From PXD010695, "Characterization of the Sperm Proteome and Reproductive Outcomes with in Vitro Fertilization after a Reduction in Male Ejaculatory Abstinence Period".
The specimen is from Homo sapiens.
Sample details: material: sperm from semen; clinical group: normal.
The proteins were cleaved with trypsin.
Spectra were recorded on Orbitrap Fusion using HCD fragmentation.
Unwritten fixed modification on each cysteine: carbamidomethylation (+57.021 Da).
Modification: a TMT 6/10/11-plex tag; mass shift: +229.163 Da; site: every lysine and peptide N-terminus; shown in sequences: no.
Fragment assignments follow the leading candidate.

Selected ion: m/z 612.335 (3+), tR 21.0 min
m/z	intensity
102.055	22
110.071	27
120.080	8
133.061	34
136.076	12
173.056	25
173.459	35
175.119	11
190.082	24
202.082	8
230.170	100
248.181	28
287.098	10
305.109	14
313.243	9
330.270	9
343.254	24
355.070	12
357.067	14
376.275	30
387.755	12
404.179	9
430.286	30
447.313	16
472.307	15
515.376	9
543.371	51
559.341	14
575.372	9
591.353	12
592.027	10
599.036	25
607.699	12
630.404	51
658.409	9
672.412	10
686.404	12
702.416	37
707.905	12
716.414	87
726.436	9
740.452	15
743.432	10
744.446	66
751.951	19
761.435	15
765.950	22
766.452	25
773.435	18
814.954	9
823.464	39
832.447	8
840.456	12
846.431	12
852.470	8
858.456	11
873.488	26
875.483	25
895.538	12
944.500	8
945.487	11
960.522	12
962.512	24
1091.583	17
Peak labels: whole tag 230.170, b9++ 716.414, b5 744.446, b3 543.371, b4 630.404, b11++ 823.464, y1 133.061, b2 430.286, b6 873.488, y6 875.483, y2-NH3 173.056, b10++ 13C 766.452, y2 190.082, y7 962.512, b1 343.254, immonium E 102.055, b10++ 765.950, internal NK 472.307, y5 761.435, y3 305.109, internal SNK 559.341, b9-NH3++ 707.905, internal NKVN[+0.9840] 686.404, b7 960.522, y6-NH3 858.456, y7-NH3 945.487, y3-H2O 287.098, y4 404.179, b5-H2O 726.436, a3 515.376, internal SNKV 658.409, b11-NH3++ 814.954, internal SN 202.082, y7-H2O 944.500
Rank 1: ISLSNESNKVN[+0.9840]GN (very strong)
Calculated mass: 1833.9838 Da
Source protein: Glycogen phosphorylase, liver form (PYGL, P06737)
Position in protein: 835-847
Species: Homo sapiens
Neutral mass: 1833.983 Da
Residues the ladder does not order: none